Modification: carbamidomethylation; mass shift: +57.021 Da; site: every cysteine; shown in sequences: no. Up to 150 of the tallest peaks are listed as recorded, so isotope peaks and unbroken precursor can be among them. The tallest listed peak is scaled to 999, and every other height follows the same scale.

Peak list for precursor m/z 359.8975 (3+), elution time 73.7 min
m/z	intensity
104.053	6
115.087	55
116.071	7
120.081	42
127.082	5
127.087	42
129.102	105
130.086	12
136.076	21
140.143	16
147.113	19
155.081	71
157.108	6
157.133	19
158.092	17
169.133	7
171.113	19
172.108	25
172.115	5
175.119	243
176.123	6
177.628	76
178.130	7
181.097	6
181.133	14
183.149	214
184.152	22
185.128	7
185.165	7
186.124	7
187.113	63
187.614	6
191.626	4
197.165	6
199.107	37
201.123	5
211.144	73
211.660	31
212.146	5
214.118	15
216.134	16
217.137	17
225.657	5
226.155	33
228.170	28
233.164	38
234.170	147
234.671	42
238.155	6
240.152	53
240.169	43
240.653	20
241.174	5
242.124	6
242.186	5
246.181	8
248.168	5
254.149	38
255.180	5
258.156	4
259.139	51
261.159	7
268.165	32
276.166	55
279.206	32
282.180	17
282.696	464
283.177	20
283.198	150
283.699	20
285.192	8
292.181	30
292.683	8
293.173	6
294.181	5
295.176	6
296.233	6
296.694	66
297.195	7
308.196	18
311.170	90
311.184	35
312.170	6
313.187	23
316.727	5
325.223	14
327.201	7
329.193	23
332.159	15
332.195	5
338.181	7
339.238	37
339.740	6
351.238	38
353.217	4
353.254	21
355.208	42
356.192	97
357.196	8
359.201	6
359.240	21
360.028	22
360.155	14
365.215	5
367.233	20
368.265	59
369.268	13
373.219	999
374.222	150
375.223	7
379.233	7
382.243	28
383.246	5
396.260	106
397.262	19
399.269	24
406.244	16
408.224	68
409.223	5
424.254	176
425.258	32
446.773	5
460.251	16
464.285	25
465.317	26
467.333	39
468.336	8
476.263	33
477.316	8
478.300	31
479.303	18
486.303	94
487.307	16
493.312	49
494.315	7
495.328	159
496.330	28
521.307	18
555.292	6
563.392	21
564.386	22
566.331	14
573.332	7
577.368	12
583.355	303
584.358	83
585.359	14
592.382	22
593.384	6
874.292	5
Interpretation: VKGPIPLPTR
Est. probability: 98%
Chemical formula: C50H88N14O12
Monoisotopic mass: 1076.6706 Da
Share of listed intensity explained: 52%
Neutral mass: 1076.671 Da
Identified fragments: 127.087 (int(GP-CO)); 155.081 (int(GP)); 157.108 (y1-H2O); 158.092 (y1-NH3); 171.113 (int(PT-CO)); 172.115 (int(PT-CO) M+1); 175.119 (y1); 176.123 (y1 M+1); 181.097 (int(PT-H2O)); 186.124 (int(KG)); 187.113 (y3²⁺); 187.614 (y3²⁺ M+1); 191.626 (b4²⁺); 199.107 (int(PT)); 211.144 (b2-NH3); 212.146 (b2-NH3 M+1); 228.170 (b2); 248.168 (b5²⁺); 258.156 (y2-H2O); 259.139 (y2-NH3); 268.165 (b3-NH3); 276.166 (y2); 283.177 (y5-H2O²⁺); 285.192 (b3); 292.181 (y5²⁺); 292.683 (y5²⁺ M+1); 296.694 (b6²⁺); 297.195 (b6²⁺ M+1); 308.196 (int(PIP)); 355.208 (y3-H2O); 356.192 (y3-NH3); 357.196 (y3-NH3 M+1); 365.215 (b4-NH3); 373.219 (y3); 374.222 (y3 M+1); 375.223 (y3 M+2); 382.243 (b4); 383.246 (b4 M+1); 396.260 (int(KGPI)); 397.262 (int(KGPI) M+1); 467.333 (a5); 468.336 (a5 M+1); 477.316 (b5-H2O); 478.300 (b5-NH3); 479.303 (b5-NH3 M+1); 486.303 (y4); 487.307 (y4 M+1); 495.328 (b5); 496.330 (b5 M+1); 564.386 (a6); 566.331 (y5-NH3); 583.355 (y5); 584.358 (y5 M+1); 585.359 (y5 M+2); 592.382 (b6); 593.384 (b6 M+1)

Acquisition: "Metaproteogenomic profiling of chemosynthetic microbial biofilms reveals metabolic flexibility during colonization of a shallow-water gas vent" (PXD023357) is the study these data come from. Experimental condition: organism: microbial mat metagenome (Epsilon- and Gammaproteobacteria); material: filamentous microbial biofilm; setting: shallow-water marine gas vent, about 3 m depth; extract: total protein, Laemmli buffer and urea, in-gel trypsin digest; method: label-free nanoLC-MS/MS, C18, Q Exactive HF, data-dependent acquisition. For digestion, trypsin was used.